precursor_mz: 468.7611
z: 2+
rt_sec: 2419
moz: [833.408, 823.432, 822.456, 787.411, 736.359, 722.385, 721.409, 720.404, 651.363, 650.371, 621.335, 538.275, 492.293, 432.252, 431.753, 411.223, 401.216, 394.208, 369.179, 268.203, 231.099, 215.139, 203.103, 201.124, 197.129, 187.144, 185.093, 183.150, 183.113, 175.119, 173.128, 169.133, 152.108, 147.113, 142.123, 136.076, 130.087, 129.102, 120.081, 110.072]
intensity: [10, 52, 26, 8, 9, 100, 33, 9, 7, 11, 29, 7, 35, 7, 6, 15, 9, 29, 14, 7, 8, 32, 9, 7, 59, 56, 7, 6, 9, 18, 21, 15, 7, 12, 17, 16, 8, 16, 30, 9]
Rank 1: LTTEGIFR [near certain]
Formula: C42H69N11O13; Monoisotopic mass: 935.5076 Da; Precursor error: +0.0 ppm; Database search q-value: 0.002; From protein: Rho GTPase-activating protein 1 (Arhgap1, Q5FWK3); Neutral mass: 935.508 Da; Cleavage: one end was not made by the enzyme
Labelled peaks:
y6 722.385
b2-H2O 197.129
a2 187.144
y7 823.432
y4 492.293
b2 215.139
imm F 120.081
y5 621.335
y1 175.119
int(TT) 203.103
int(TE) 231.099
int(TT-H2O) 185.093

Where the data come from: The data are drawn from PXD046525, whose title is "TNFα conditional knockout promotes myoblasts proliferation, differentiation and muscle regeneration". The biological material was derived from Mus musculus. Sample conditions: material: primary myoblasts; genotype: floxed control (Tnf flox); time: 2 days differentiation; extract: cytoplasmic protein fraction. Digestion of the proteins employed trypsin. These are HCD spectra acquired on Orbitrap Exploris 480.